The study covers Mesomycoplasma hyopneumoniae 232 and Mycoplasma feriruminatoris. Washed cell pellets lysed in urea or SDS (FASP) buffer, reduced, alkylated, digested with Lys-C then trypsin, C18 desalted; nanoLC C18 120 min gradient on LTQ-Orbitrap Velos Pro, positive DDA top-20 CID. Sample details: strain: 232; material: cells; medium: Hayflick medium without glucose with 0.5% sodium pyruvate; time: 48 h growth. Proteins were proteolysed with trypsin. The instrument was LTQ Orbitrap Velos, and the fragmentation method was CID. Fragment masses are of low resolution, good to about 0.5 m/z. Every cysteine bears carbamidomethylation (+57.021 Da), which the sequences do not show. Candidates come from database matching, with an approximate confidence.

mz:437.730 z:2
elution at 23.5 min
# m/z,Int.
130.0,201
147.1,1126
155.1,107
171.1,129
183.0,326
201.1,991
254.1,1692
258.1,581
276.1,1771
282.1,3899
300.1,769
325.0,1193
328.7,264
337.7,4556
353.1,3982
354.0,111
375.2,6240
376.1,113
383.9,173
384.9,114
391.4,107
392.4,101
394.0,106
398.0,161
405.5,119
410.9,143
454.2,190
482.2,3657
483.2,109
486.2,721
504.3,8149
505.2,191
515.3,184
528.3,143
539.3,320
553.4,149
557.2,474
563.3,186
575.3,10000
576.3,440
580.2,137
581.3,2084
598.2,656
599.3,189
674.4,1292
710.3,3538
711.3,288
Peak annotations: 130.0: y1-NH3, 147.1: y1, 183.0: b2-H2O, 201.1: b2, 258.1: y2-H2O, 276.1: y2, 282.1: b3-H2O, 300.1: b3, 328.7: y6-H2O^2+, 337.7: y6^2+, 353.1: b4-H2O, 354.0: b4-H2O isotope, 375.2: y3, 376.1: y3 isotope, 482.2: b5-H2O, 483.2: b5-H2O isotope, 486.2: y4-H2O, 504.3: y4, 505.2: y4 isotope, 557.2: y5-H2O, 575.3: y5, 576.3: y5 isotope, 581.3: b6-H2O, 674.4: y6, 710.3: b7-H2O
Match: EAVAEVEK (very strong)
Modified residues: none; Molecular formula: C37H63N9O15; Bond coverage: 6 of 7; From protein: methylmalonate-semialdehyde dehydrogenase (CoA acylating) (mmsA, Q601P8); Location: 101-108; Taxon: Mesomycoplasma hyopneumoniae; Measured neutral mass: 873.445 Da; Order taken from the database: E1-A2